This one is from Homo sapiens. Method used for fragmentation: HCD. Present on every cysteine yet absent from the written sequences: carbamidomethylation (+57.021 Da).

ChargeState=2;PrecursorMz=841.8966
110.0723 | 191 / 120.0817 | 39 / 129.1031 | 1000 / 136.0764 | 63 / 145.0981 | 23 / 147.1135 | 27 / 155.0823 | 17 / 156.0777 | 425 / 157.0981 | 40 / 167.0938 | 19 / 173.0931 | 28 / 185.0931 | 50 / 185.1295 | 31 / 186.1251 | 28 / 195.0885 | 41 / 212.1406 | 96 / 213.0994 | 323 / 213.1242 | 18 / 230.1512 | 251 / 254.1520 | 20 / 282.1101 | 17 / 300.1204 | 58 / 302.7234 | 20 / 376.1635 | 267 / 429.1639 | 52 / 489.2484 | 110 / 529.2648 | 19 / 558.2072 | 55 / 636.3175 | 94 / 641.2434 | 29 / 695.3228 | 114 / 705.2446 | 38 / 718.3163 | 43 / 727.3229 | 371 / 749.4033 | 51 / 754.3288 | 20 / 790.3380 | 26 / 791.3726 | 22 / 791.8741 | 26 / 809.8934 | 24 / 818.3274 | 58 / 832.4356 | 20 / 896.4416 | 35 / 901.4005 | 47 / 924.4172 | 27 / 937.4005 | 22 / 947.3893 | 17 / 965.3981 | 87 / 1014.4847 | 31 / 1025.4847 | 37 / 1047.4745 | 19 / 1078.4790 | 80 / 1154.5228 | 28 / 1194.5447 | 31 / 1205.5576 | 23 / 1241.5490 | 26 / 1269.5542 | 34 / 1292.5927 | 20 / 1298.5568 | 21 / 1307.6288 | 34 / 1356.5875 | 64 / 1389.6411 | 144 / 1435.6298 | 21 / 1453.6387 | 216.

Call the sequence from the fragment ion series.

The precursor ion (m/z 841.8966, charge 2+) has a neutral mass of 1681.779 Da.

Reading from the C-terminal end, the y series starts at water plus a proton (19.018):
y1 156.0777: +137.0599 = H
y2 213.0994: +57.0217 = G
y3 376.1635: +163.0641 = Y
y4 489.2484: +113.0849 = L/I
y5 636.3175: +147.0691 = F
y6 749.4033: +113.0858 = L/I
y7 896.4416: +147.0383 = M(+15.99)
y8 1025.4847: +129.0431 = E
y9 1154.5228: +129.0381 = E
y10 1269.5542: +115.0314 = D
y11 1356.5875: +87.0333 = S
y12 1453.6387: +97.0512 = P
Delta mass, final y ion to intact peptide (MH+): 229.15 = a gap (could be K + T, in either order)

b series, N-terminal residue first, counted from a proton (1.007):
b2 230.1512: +229.1439 = a gap (could be K + T, in either order)
b? 529.2648: +299.1136 = a gap of unknown composition
b? 1047.4745: +518.2097 = a gap of unknown composition
b? 1194.5447: +147.0702 = F
b? 1307.6288: +113.0841 = L/I
The whole peptide (MH+ - H2O) lies 357.15 above the last b ion, matching a gap of unknown composition

Putting the steps together: {229.1439}PSDEEM[+15.9949]LFLYGH. This is not a full sequence. L = Leu or Ile.

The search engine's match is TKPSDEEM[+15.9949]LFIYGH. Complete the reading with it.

229.1439: TK, 229.143 by calculation
Whole peptide: calculated 1681.766 Da, measured 1681.779.

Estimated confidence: 0.99
Fragment annotation: immonium H at 110.0723 | immonium F at 120.0817 | immonium Y at 136.0764 | y(1) at 156.0777 | PS-28 internal at 157.0981 | PS internal at 185.0931 | y(2)-18 at 195.0885 | b(2)-18 at 212.1406 | y(2) at 213.0994 | b(2)-17 at 213.1242 | b(2) at 230.1512 | PSD-18 internal at 282.1101 | PSD internal at 300.1204 | y(3) at 376.1635 | PSDE internal at 429.1639 | y(4) at 489.2484 | b(5) at 529.2648 | PSDEE internal at 558.2072 | y(5) at 636.3175 | y(12)-64^2 at 695.3228 | PSDEEM[+15.9949] internal at 705.2446 | y(12)-18^2 at 718.3163 | y(12)^2 at 727.3229 | y(6) at 749.4033 | y(13)^2 at 791.3726 | y(13)^2 13C at 791.8741 | precursor-64^2 at 809.8934 | y(7)-64 at 832.4356 | y(7) at 896.4416 | y(8) at 1025.4847 | b(9) at 1047.4745 | y(9) at 1154.5228 | b(10) at 1194.5447 | y(10)-64 at 1205.5576 | y(10) at 1269.5542 | y(11)-64 at 1292.5927 | b(11) at 1307.6288 | y(11) at 1356.5875 | y(12)-64 at 1389.6411 | y(12)-18 at 1435.6298 | y(12) at 1453.6387